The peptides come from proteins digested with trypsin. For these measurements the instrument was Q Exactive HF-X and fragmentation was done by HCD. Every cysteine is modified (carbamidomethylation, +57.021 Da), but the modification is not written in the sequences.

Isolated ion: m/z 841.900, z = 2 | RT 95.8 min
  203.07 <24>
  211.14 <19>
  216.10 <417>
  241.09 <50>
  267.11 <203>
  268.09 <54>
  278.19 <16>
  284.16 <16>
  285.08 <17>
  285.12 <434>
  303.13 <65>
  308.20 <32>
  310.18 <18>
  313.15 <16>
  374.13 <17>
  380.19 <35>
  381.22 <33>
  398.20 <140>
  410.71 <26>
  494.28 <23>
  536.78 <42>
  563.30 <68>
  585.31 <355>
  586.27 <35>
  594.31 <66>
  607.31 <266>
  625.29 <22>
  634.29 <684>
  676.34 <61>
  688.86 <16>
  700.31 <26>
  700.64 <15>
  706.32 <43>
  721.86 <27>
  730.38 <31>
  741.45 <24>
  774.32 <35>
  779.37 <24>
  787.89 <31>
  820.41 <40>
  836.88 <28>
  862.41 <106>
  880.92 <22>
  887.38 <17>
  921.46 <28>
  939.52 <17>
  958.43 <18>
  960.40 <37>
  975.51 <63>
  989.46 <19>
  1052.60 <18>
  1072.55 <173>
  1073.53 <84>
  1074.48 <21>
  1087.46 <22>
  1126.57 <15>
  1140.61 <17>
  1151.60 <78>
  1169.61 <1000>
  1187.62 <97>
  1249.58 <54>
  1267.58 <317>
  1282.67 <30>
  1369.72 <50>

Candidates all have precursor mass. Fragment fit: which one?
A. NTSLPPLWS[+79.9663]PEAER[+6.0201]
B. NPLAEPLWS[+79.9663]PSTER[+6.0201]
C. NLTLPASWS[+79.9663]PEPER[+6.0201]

A, i.e. NTSLPPLWS[+79.9663]PEAER[+6.0201]. Matches among the b and y ions: 9 for A, 1 for B and 1 for C.

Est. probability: 0.99
Matched peaks: y2 310.18, y3 381.22, y5 607.31, y6 774.32, y7 960.40, y10 1267.58, y10^2 634.29, b2 216.10, b3 303.13, y6-98 676.34, y7-98 862.41, y8-98 975.51, y9-98 1072.55, y9-98^2 536.78, y10-98 1169.61, y10-18 1249.58, y10-98^2 585.31, y10-18^2 625.29, y11-98 1282.67, y12-98 1369.72, b3-18 285.12, b4-18 398.20, internal LP 211.14, internal LPP 308.20, internal PPLW 494.28